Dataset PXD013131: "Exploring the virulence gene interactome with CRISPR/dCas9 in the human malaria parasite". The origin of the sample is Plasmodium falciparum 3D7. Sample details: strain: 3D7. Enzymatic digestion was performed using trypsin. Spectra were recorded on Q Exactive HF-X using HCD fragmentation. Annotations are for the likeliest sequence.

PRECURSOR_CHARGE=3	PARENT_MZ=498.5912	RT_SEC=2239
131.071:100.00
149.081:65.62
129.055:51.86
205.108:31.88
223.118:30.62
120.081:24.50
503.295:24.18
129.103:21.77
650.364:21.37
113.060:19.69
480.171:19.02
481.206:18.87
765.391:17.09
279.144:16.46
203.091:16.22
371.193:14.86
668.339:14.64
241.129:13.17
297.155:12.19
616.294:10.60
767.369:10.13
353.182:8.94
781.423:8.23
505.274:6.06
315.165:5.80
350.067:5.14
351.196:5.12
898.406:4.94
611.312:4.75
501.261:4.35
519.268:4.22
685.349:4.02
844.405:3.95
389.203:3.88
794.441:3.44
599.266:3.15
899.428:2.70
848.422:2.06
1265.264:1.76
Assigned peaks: 503.30 y4 | 650.36 y5 | 765.39 y6 | 129.10 b2^2+ | 616.29 b5 | 844.41 b7 | 599.27 b5-NH3 | 120.08 immonium F
Peptide candidates:
* KKEDDIDFTNLR | very strong, 99%
Modifications: none; Formula: C64H104N18O23; Precursor mass error: -0.3 ppm; Intensity explained: 20%; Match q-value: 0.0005; Observed mass: 1492.752 Da